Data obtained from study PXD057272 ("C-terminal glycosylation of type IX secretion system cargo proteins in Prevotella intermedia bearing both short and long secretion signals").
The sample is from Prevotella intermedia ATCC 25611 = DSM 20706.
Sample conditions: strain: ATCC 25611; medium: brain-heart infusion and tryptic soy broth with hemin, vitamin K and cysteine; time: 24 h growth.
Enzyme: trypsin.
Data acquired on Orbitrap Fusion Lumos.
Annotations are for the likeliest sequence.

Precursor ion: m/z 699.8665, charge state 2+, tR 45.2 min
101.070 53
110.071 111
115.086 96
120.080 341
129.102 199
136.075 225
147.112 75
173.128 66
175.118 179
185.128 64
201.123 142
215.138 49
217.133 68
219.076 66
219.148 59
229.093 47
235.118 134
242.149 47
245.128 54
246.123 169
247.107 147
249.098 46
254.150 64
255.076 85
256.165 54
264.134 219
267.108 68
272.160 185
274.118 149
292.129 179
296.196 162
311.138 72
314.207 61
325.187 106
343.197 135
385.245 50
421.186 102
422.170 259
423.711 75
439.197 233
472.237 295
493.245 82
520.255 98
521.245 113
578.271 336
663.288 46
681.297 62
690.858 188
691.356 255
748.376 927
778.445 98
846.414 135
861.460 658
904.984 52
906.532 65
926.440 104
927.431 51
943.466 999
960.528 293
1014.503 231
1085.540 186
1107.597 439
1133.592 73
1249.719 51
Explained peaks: 175.118 y1 +R | 521.245 y5 | 578.271 y6 +G | 691.356 y7 +I | 748.376 y8 +G | 861.460 y9 +L | 960.528 y10 +V | 1107.597 y11 +F | 292.129 b2 +QY | 439.197 b3 +F | 274.118 b2-H2O | 421.186 b3-H2O | 422.170 b3-NH3 | 520.255 b4-H2O | 101.070 a1 | 264.134 a2 | 690.858 p-H2O^2 | 311.138 int YF | 120.080 Imm-F | 136.075 Imm-Y
What it could be:
1. QYFVLGIGGTGMR [99%]
PTMs: none
Calculated monoisotopic mass: 1397.7126 Da
Precursor mass error: +4.2 ppm
Cleavages seen: 8 of 12
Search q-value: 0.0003
Protein match: Uncharacterized protein (CUB97_09345, A0A2M8MB78)
Location: 4-16
Residues the ladder does not order: Q1-Y2, G9-M12
Another precursor seems to contribute: LSLAAPPYYTFR (2+), giving 201.123 b2 | 314.207 b3 | 385.245 b4 | 846.414 y6 | 943.466 y7 | 1014.503 y8 | 1085.540 y9